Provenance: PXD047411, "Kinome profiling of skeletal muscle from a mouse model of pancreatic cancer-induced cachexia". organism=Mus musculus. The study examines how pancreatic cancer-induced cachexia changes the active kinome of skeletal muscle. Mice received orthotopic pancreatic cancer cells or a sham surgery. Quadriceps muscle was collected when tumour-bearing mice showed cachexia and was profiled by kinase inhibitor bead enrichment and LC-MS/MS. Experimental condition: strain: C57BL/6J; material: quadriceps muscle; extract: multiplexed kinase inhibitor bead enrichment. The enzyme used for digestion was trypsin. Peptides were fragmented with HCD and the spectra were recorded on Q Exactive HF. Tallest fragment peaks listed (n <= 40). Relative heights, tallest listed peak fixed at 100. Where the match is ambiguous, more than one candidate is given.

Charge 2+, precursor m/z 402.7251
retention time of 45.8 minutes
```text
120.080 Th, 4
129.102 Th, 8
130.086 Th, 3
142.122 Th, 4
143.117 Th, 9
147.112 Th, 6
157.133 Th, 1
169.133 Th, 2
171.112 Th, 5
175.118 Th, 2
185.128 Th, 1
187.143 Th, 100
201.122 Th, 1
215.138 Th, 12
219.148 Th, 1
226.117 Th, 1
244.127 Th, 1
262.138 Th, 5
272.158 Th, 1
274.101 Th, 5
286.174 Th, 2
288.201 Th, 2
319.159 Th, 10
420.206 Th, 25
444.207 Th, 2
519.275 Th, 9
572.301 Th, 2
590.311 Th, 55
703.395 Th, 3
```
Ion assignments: 147.112 = y1 +K, 262.138 = y2 +D, 319.159 = y3 +G, 420.206 = y4 +T, 519.275 = y5 +V, 590.311 = y6 +A, 703.395 = y7 +I, 215.138 = b2 +TI, 286.174 = b3 +A, 129.102 = y1-H2O, 130.086 = y1-NH3, 244.127 = y2-H2O, 572.301 = y6-H2O, 187.143 = a2, 143.117 = internal AV-CO, 157.133 = internal IA-CO, 171.112 = internal AV, 185.128 = internal IA, 201.122 = internal VT, 272.158 = internal AVT, 274.101 = internal TGD
Possible identities:
  TIAVTGDK: secure, 99%
Modifications: none; Mass error: -4.0 ppm; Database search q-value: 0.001; Observed mass: 803.436 Da; Specificity: one end was not made by the enzyme; Residues whose order the peaks leave open: none